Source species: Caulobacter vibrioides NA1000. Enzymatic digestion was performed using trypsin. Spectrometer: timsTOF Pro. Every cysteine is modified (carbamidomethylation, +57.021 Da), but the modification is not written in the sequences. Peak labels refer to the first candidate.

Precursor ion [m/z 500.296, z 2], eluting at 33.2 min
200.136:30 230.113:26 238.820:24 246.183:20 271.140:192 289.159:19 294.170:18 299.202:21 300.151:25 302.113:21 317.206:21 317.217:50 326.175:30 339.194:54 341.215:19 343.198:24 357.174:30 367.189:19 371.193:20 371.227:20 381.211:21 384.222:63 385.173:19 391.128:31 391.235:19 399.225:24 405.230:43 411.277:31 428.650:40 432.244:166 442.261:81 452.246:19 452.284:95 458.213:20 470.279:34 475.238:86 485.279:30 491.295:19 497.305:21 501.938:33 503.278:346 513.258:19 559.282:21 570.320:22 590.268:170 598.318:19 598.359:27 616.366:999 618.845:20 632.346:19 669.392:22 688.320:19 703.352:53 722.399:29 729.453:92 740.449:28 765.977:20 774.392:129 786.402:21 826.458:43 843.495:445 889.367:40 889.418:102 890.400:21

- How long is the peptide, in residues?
  It has 10 residues.

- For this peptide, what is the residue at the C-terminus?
  Lysine, i.e. K.

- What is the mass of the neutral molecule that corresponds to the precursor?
  The neutral mass is 998.577 Da, from (m/z − 1.00728) × 2.

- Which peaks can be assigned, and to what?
  y6	616.366
y8	843.495
y5	503.278
b3	271.140
y4	432.244
y7	729.453
b4	384.222
y3	317.217
y8-NH3	826.458
internal AN(deam)AV	357.174
b5	497.305
internal LAN(deam)A	371.193
y2	246.183
precursor-H2O^2	491.295
internal NIL	341.215

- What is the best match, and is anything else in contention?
  GVNILAN(deam)AVK
Confidence: 99%

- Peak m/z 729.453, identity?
  The annotation at m/z 729.453 is y7, which stands for the last 7 residues (ILANAVK), charge 1+.

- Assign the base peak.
  Ion y6 is the peak at m/z 616.366: the last 6 residues (LANAVK), charge 1+.

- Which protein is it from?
  Chaperonin GroEL (groEL, B8H163), residues 19 to 28.